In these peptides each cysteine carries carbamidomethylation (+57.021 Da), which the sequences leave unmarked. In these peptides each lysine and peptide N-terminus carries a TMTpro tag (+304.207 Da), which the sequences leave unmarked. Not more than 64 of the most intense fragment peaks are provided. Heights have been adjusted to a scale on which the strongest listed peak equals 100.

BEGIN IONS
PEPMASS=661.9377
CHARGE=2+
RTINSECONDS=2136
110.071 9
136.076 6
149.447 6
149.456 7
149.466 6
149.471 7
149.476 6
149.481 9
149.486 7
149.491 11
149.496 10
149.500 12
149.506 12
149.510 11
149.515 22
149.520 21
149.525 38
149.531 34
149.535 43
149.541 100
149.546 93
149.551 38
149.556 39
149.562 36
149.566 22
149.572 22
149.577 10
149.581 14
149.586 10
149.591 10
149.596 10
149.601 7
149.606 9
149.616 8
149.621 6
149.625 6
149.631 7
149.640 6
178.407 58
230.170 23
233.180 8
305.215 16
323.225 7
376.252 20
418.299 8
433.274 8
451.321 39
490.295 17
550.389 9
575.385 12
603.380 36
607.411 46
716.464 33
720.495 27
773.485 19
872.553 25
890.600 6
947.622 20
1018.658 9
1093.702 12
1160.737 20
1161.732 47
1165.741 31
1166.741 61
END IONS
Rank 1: AGGIIGVK, confident, 99%
Modified residues: only the fixed ones; Formula: C48[13C]14H109N11[15N]4O15; Bonds covered: 7 of 7; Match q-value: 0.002; Protein's organism: Homo sapiens; Cleavage: one end was not made by the enzyme; Order not fixed by the main ion series: none
Peaks accounted for:
305.215 → intact tag
376.252 → b1
433.274 → b2
451.321 → y1
490.295 → b3
550.389 → y2
575.385 → a4
603.380 → b4
607.411 → y3
716.464 → b5
720.495 → y4
773.485 → b6
872.553 → b7
890.600 → y6
947.622 → y7

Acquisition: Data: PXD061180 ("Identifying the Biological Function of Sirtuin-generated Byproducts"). The sample was obtained from Homo sapiens. Sample conditions: strain: HCT116; material: cell lysate; extract: soluble fraction after 48-58 °C heat gradient; multiplexed treatments: water control, O-acetyl-ADP-ribose, ADP-ribose, nicotinamide, NAD, AMP (1 mM each). The proteins underwent trypsin digestion. Fragment spectra were generated by HCD and measured on Orbitrap Fusion Lumos.